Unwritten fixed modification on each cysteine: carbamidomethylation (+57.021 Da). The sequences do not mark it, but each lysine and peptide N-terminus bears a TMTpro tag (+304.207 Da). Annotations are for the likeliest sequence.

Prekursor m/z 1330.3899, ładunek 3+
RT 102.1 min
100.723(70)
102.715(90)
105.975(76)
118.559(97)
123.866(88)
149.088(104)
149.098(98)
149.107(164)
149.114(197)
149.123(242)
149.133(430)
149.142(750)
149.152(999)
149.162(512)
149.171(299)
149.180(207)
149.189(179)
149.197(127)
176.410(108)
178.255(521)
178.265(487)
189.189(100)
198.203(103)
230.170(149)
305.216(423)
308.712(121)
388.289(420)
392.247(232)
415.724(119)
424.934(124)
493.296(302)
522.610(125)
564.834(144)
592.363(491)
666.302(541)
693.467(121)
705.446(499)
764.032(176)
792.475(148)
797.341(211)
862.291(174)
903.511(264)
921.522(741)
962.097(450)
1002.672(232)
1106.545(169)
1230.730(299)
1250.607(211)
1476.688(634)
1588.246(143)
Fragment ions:
666.302 y5
797.341 y6 +M
1106.545 y9 +PVL
1250.607 y11 +GS
1476.688 y13 +PE
392.247 b1 +S
493.296 b2 +T
592.363 b3 +V
705.446 b4 +L
792.475 b5 +S
921.522 b6 +E
1230.730 b9 +PVL
962.097 b12(2+) +FLK
903.511 b6-18
1002.672 internal PVLFLK
305.216 tag ion
First choice: STVLSEPVLFLKPSTAYAPEGSPVLMPAYCR
Estimated probability: 90%
Mods: only the fixed ones
Formula: C170[13C]14H292N38[15N]4O51S2
Mass error: +3.5 ppm
Bonds covered: 13 of 30
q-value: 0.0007
Protein: Oxaloacetate tautomerase FAHD1, mitochondrial (Fahd1, Q8R0F8)
Position in protein: 33-63
Taxon: Mus musculus
Neutral mass: 3988.148 Da
Residues whose order the peaks leave open: P7-L9, F10-K12, P13-A18, P19-E20, G21-S22, P23-L25, P27-R31

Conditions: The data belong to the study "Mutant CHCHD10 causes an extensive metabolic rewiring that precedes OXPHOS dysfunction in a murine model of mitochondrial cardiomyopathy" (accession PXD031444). Species sampled: Mus musculus. Conditions of this sample: material: heart. The protein sample was treated with trypsin for digestion. Instrument = Orbitrap Fusion Lumos; fragmentation = HCD.